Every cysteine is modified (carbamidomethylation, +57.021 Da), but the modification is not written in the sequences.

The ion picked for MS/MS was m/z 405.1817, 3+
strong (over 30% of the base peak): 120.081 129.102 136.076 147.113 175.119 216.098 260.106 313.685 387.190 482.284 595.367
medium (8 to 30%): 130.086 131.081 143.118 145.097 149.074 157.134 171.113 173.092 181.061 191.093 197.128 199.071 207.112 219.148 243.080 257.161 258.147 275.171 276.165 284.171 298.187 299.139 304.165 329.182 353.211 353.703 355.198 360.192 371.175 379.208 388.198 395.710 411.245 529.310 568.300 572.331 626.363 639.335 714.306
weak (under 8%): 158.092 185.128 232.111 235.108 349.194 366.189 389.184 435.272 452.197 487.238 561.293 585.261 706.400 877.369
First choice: VFDGM[+15.9949]SHNYK
Confidence in the match: uncertain, 60%
Peaks accounted for:
ion	m/z
immonium F	120.081
y1-H2O	129.102
y1-NH3	130.086
immonium Y	136.076
y1	147.113
a2	219.148

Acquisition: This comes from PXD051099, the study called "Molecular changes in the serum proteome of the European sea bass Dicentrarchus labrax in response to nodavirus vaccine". The sample was sourced from Dicentrarchus labrax. Recorded for this sample: material: blood serum. Proteins were digested with trypsin. The mass spectrometer was Orbitrap Exploris 480.